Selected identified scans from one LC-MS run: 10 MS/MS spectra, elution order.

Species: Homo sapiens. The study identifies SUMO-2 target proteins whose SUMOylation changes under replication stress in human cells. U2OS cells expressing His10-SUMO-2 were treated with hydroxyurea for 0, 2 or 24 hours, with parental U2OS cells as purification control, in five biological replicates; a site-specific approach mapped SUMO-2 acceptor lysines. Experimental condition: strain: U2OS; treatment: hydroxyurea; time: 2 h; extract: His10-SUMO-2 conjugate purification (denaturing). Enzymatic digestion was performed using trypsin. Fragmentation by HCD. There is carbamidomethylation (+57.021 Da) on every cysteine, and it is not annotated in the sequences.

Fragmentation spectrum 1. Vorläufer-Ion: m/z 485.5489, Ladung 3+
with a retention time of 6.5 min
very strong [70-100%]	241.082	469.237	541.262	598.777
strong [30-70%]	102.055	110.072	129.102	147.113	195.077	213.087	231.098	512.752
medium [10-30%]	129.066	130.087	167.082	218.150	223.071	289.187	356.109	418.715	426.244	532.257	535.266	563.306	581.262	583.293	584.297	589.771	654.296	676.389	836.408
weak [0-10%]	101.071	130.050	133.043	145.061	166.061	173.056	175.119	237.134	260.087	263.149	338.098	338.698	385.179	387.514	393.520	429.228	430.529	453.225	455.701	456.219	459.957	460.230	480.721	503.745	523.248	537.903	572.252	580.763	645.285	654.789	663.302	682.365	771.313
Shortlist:
1. EEDGSTCLHHAAK (0.99)
Annotated peaks: 147.113 y1, 218.150 y2, 289.187 y3, 426.244 y4, 563.306 y5, 676.389 y6, 338.698 y6^2, 418.715 y7^2, 469.237 y8^2, 512.752 y9^2, 541.262 y10^2, 598.777 y11^2, 663.302 y12^2, 129.102 y1-H2O, 130.087 y1-NH3, 460.230 y8-H2O^2, 503.745 y9-H2O^2, 532.257 y10-H2O^2, 589.771 y11-H2O^2, 654.296 y12-H2O^2, 654.789 y12-NH3^2, 241.082 b2-H2O, 356.109 b3-H2O, 102.055 a1, 231.098 a2, 145.061 internal GS, 173.056 internal DG, 260.087 internal DGS, 110.072 imm. H, 133.043 imm. C(cam)

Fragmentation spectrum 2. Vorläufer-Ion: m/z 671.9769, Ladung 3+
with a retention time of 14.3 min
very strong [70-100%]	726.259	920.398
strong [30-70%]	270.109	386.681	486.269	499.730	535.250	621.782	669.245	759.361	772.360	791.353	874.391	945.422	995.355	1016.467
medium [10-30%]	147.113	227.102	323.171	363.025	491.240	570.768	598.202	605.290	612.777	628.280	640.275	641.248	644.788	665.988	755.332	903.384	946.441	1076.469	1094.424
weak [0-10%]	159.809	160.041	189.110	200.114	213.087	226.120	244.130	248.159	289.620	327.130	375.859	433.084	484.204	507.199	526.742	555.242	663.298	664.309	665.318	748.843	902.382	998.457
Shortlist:
1. (+43.01)-RKAEEDPEAADSGEPQNK (0.90)
Annotated peaks: 147.113 y1, 486.269 y4, 759.361 y7, 874.391 y8, 945.422 y9, 1016.467 y10, 621.782 y12^2, 200.114 b1, 772.360 b6, 386.681 b6^2, 998.457 b8, 499.730 b8^2, 535.250 b9^2, 570.768 b10^2, 628.280 b11^2, 244.130 y2-NH3, 612.777 y12-H2O^2, 755.332 b6-NH3, 526.742 b9-NH3^2, 213.087 internal DP, 226.120 internal PQ, 227.102 internal PE, 484.204 internal PEAAD

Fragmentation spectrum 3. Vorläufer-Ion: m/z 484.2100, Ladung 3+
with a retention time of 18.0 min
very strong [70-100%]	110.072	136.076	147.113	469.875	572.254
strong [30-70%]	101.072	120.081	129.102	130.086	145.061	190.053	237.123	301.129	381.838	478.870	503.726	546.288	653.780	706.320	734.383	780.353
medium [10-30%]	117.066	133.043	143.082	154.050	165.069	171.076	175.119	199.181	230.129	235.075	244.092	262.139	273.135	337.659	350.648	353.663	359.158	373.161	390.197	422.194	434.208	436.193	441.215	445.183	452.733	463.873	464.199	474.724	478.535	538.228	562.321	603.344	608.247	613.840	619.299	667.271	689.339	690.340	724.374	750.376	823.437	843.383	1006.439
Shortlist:
1. (+43.01)-TYHYHCGVQDK (0.99)
Annotated peaks: 147.113 y1, 262.139 y2, 390.197 y3, 546.288 y5, 706.320 y6, 353.663 y6^2, 843.383 y7, 422.194 y7^2, 1006.439 y8, 503.726 y8^2, 572.254 y9^2, 381.838 y9^3, 653.780 y10^2, 436.193 y10^3, 145.061 b1, 445.183 b3, 608.247 b4, 373.161 b5^2, 129.102 y1-H2O, 130.086 y1-NH3, 117.066 a1, 478.535 parent-NH3^3, 244.092 internal QD, 273.135 internal YH-CO, 301.129 internal YH, 101.072 imm. Q, 110.072 imm. H, 133.043 imm. C(cam), 136.076 imm. Y, 478.870 parent-NH3^3 M+1

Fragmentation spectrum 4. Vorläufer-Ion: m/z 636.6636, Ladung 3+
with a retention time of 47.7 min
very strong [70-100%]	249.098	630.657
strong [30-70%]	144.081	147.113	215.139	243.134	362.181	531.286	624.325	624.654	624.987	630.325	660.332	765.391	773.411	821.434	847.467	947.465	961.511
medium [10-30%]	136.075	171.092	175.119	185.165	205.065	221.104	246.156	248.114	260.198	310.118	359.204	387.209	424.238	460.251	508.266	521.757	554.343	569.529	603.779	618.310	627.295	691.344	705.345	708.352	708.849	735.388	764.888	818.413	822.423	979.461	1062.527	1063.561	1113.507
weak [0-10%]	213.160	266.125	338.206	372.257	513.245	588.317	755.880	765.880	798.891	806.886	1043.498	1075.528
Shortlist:
1. QHLLTDHTNPNFQTLK at M+1 (0.90)
Annotated peaks: 147.113 y1, 260.198 y2, 847.467 y7, 424.238 y7^2, 961.511 y8, 708.352 y12^2, 764.888 y13^2, 821.434 y14^2, 266.125 b2, 755.880 y13-H2O^2, 248.114 b2-H2O, 249.098 b2-NH3, 362.181 b3-NH3, 691.344 b6-NH3, 1043.498 b9-NH3, 521.757 b9-H2O^2, 630.325 parent-H2O^3, 630.657 parent-NH3^3, 215.139 internal LT, 708.849 y12^2 M+1, 765.391 y13^2 M+1

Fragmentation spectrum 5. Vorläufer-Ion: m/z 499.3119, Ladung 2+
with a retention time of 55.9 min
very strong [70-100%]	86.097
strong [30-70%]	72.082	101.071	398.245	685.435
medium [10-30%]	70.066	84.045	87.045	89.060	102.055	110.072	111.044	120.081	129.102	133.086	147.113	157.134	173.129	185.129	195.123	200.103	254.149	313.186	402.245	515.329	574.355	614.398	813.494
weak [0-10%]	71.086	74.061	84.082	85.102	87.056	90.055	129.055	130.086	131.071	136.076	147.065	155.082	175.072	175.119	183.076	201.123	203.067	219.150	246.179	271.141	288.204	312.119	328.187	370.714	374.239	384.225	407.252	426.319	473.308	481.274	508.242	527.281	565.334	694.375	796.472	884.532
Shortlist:
1. LAQAVLNLR (0.99)
Annotated peaks: 175.119 y1, 288.204 y2, 402.245 y3, 515.329 y4, 614.398 y5, 685.435 y6, 813.494 y7, 407.252 y7^2, 884.532 y8, 185.129 b2, 313.186 b3, 384.225 b4, 796.472 y7-NH3, 157.134 a2, 200.103 internal AQ, 271.141 internal AQA, 72.082 imm. V, 84.045 imm. Q-NH3, 86.097 imm. L/I, 87.056 imm. N, 101.071 imm. Q

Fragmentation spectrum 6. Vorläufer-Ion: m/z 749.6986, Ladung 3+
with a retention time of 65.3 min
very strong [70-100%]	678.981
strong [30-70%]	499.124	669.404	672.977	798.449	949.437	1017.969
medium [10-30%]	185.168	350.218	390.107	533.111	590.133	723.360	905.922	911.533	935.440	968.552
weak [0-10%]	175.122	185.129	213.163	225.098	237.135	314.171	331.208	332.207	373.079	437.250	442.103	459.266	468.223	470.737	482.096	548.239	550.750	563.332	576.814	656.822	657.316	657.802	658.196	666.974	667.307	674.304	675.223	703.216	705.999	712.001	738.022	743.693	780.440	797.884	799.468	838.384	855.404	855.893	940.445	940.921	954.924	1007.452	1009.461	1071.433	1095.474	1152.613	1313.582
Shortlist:
1. LVHSTDRPFVCPDCGLAFR (0.99)
Annotated peaks: 175.122 y1, 563.332 y5, 723.360 y6, 838.384 y7, 935.440 y8, 468.223 y8^2, 1095.474 y9, 548.239 y9^2, 797.884 y13^2, 855.404 y14^2, 905.922 y15^2, 949.437 y16^2, 1017.969 y17^2, 678.981 y17^3, 712.001 y18^3, 213.163 b2, 350.218 b3, 437.250 b4, 1152.613 b10, 576.814 b10^2, 656.822 b11^2, 940.445 y16-H2O^2, 940.921 y16-NH3^2, 1009.461 y17-NH3^2, 332.207 b3-H2O, 185.168 a2, 743.693 parent-H2O^3

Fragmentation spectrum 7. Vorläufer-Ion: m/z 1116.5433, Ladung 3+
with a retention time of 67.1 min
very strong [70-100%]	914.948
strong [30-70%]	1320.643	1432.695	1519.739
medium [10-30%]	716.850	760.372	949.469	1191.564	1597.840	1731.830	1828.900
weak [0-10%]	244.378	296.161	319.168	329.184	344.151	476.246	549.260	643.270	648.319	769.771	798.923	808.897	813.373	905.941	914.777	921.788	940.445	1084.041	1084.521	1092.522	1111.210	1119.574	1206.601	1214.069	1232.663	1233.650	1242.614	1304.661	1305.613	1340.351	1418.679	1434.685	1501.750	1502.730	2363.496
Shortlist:
1. KAEFPSSGSNSVLNTPPTTPESPSSVTVTEGSR (0.90)
Annotated peaks: 319.168 y3, 549.260 y5, 648.319 y6, 1119.574 y11, 1206.601 y12, 1432.695 y14, 716.850 y14^2, 1731.830 y17, 1828.900 y18, 914.948 y18^2, 329.184 b3, 476.246 b4, 1191.564 b12, 1304.661 b13, 1418.679 b14, 1519.739 b15, 760.372 b15^2, 808.897 b16^2, 905.941 y18-H2O^2, 1501.750 b15-H2O, 1502.730 b15-NH3, 949.469 b19-H2O^2, 296.161 internal TPP

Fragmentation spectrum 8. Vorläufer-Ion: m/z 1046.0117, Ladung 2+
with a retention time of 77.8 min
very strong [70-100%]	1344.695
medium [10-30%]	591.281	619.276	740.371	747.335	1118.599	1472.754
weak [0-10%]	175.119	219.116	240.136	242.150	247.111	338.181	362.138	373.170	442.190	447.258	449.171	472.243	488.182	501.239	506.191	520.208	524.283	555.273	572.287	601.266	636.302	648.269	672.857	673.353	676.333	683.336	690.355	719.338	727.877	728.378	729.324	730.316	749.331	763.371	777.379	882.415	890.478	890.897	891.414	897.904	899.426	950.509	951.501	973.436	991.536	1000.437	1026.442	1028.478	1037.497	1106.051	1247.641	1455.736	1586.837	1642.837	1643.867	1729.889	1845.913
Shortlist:
1. M(+15.99)VDSGIQPEAPPLPAAYYR (0.99)
Annotated peaks: 175.119 y1, 338.181 y2, 572.287 y4, 740.371 y6, 950.509 y8, 524.283 y9^2, 1118.599 y10, 1247.641 y11, 1344.695 y12, 672.857 y12^2, 1472.754 y13, 1729.889 y16, 247.111 b2, 362.138 b3, 449.171 b4, 506.191 b5, 619.276 b6, 747.335 b7, 973.436 b9, 1455.736 y13-NH3, 727.877 y13-H2O^2, 442.190 b5-CH4SO, 488.182 b5-H2O, 555.273 b6-CH4SO, 601.266 b6-H2O, 683.336 b7-CH4SO, 729.324 b7-H2O, 219.116 a2, 591.281 a6, 719.338 a7, 1037.497 parent-NH3^2, 240.136 internal PAA, 242.150 internal IQ, 373.170 internal DSGI, 673.353 y12^2 M+1, 728.378 y13-H2O^2 M+1

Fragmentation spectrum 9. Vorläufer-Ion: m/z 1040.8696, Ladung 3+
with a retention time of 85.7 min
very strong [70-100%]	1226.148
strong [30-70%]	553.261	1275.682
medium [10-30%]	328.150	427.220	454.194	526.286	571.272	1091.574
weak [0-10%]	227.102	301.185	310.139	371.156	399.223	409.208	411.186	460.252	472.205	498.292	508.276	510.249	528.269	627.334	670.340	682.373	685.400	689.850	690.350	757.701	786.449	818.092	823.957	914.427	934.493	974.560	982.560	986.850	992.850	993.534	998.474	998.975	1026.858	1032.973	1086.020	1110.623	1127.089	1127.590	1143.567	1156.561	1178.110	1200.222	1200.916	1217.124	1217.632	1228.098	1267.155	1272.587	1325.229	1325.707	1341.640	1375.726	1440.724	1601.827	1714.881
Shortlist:
1. (+43.01)-TPETVVPTAPELQISTSTDQPVTPKPTSR (0.90)
Annotated peaks: 460.252 y4, 685.400 y6, 786.449 y7, 982.560 y9, 1110.623 y10, 1601.827 y15, 1714.881 y16, 1091.574 y20^2, 1127.089 y21^2, 1226.148 y23^2, 1275.682 y24^2, 1325.229 y25^2, 1375.726 y26^2, 992.850 y28^3, 371.156 b3, 472.205 b4, 571.272 b5, 670.340 b6, 1217.124 y23-H2O^2, 1217.632 y23-NH3^2, 1267.155 y24-NH3^2, 454.194 b4-H2O, 553.261 b5-H2O, 227.102 internal PE, 310.139 internal PET-H2O, 328.150 internal PET, 427.220 internal PETV, 526.286 internal PETVV, 1127.590 y21^2 M+1

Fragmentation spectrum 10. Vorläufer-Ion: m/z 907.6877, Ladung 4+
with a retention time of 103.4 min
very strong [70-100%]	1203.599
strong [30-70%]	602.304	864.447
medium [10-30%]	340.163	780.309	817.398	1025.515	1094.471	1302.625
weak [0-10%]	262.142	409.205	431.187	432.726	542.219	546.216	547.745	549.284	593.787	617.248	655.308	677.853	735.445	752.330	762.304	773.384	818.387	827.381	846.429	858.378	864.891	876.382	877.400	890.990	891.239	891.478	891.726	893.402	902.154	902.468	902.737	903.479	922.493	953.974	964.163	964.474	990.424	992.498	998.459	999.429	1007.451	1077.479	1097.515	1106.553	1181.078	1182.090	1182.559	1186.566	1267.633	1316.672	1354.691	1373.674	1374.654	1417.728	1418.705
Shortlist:
1. TSQNDAYLNSPSLNFVTDNQTLPNQPAFSSIDK at M+1 (0.85)
Annotated peaks: 262.142 y2, 549.284 y5, 864.447 y8, 432.726 y8^2, 992.498 y9, 1106.553 y10, 1203.599 y11, 602.304 y11^2, 1316.672 y12, 1417.728 y13, 773.384 y14^2, 431.187 b4, 546.216 b5, 617.248 b6, 780.309 b7, 893.402 b8, 1007.451 b9, 1094.471 b10, 340.163 y6-NH3^2, 846.429 y8-H2O, 1186.566 y11-NH3, 593.787 y11-NH3^2, 762.304 b7-H2O, 876.382 b8-NH3, 990.424 b9-NH3